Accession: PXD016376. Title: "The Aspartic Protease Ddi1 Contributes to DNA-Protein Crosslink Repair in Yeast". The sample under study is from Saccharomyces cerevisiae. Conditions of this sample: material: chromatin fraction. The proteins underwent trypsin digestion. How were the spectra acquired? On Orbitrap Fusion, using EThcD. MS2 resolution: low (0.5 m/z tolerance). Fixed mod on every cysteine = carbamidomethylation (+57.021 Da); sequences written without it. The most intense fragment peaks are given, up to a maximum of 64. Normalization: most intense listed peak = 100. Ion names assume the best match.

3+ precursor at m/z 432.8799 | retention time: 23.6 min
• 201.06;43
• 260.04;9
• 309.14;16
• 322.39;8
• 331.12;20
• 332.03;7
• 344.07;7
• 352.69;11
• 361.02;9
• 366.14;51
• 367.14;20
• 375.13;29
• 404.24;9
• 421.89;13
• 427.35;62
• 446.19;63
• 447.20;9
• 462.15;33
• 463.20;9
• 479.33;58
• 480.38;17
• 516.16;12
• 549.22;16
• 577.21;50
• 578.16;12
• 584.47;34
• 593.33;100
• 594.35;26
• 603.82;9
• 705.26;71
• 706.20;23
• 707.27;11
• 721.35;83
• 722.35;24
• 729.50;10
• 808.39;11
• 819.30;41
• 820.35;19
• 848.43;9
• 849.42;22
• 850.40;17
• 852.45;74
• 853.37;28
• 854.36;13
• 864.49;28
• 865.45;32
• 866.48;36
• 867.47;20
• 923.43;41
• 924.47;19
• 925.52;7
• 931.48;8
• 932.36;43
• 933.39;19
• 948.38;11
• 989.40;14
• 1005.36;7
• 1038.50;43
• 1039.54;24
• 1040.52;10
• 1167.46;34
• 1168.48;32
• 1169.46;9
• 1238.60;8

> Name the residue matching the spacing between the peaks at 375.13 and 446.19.
The gap equals 71.06 and corresponds to alanine (A), which has a residue mass of 71.04.

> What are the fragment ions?
948.38 -> y8 | 1005.36 -> y9 +G | 260.04 -> z2 +EK | 375.13 -> z3 +D | 446.19 -> z4 +A | 577.21 -> z5 +M | 705.26 -> z6 +Q | 819.30 -> z7 +N | 932.36 -> z8 +L | 989.40 -> z9 +G | 309.14 -> c2 +KY | 366.14 -> c3 +G | 479.33 -> c4 +L | 593.33 -> c5 +N | 721.35 -> c6 +Q | 852.45 -> c7 +M | 923.43 -> c8 +A | 1038.50 -> c9 +D | 1167.46 -> c10 +E | 584.47 -> c10^2+ | 331.12 -> b3-H2O | 462.15 -> y4 or b4

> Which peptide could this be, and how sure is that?
KYGLNQMADEK
Confidence: 99%

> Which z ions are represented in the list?
z2, z3, z4, z5, z6, z7, z8 and z9.

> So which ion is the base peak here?
The signal at m/z 593.33 is annotated c5: the first 5 residues (KYGLN), charge 1+.